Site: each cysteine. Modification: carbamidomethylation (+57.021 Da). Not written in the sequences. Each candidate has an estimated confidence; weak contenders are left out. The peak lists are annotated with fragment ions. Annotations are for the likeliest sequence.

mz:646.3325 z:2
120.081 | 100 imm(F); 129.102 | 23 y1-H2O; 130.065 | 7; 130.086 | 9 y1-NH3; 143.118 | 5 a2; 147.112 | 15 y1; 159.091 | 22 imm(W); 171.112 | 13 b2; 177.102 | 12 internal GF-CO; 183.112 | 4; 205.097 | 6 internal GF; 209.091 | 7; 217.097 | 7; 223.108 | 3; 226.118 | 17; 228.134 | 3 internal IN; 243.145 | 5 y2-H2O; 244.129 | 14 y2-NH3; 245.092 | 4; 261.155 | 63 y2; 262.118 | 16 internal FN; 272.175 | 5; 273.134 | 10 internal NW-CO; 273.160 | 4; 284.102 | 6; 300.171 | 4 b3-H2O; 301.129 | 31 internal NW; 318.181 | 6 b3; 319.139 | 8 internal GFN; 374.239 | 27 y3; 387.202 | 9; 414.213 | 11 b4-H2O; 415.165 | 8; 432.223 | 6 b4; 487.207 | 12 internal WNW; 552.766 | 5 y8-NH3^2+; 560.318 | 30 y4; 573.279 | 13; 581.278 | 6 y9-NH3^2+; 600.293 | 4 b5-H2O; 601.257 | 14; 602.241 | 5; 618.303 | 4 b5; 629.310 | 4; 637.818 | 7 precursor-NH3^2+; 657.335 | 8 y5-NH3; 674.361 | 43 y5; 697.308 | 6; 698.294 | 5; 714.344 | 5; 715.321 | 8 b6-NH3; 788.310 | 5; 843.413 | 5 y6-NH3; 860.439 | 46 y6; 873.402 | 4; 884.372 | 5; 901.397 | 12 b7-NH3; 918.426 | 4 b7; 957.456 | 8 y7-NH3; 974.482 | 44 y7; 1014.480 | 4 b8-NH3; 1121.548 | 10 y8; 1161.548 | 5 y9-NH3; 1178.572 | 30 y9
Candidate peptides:
- LGFNWNWINK (0.99)
Chemical formula: C63H86N16O14
Calculated monoisotopic mass: 1290.6509 Da
Intensity explained: 83%
Cleavages seen: 9 of 9
From protein: Hypoxia-inducible factor 1-alpha inhibitor (HIF1AN, Q9NWT6)
Residues: 163-172
Organism: Homo sapiens
Residues whose order the peaks leave open: none

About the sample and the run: Sample: Homo sapiens. MS/MS fragmentation: HCD.